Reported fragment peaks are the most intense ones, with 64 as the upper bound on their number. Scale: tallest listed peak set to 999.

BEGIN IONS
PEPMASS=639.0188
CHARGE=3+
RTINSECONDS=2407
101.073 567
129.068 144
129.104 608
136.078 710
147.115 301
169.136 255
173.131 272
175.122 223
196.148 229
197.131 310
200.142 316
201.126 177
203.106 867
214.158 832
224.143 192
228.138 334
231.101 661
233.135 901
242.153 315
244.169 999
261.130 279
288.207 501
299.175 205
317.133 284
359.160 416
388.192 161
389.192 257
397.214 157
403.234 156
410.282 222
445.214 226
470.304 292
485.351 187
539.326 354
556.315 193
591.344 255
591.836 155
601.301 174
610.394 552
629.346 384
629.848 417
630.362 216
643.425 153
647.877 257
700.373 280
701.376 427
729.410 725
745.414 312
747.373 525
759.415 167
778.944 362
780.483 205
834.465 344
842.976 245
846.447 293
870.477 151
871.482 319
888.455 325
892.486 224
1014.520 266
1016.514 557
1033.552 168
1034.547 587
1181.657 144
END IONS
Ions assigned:
- 147.115: y1 +K
- 485.351: y4 +PLK
- 643.425: y6 +GT
- 780.483: y7 +H
- 1181.657: y10 +NTW
- 647.877: y11++ +I
- 729.410: y12++ +Y
- 778.944: y13++ +V
- 842.976: y14++ +Q
- 231.101: b2 +TE
- 359.160: b3 +Q
- 129.104: y1-H2O
- 834.465: y14-NH3++
- 203.106: a2
- 101.073: Q immonium
- 136.078: Y immonium
Best candidate: TEQVYINTWHGTPLKK
Conf.: 99%
Alternatives: nothing close
Modified residues: none; Chemical formula: C88H135N23O25; Calculated mass: 1913.9999 Da; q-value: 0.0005; Taxon: Brochothrix thermosphacta
Likely interfering peptide: M[+15.9949]IQEENLDIR (2+), giving y1 175.122, b2 261.130, y2 288.207, b3 389.192, y3 403.234, y5 630.362, y6 759.415, y7 888.455, y8 1016.514

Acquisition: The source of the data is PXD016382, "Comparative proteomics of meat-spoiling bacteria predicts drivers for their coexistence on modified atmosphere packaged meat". Recorded for this sample: material: bacterial cells; medium: meat simulation medium; time: exponential growth phase. Digested with trypsin. Fragment spectra were generated by HCD and measured on Q Exactive HF-X.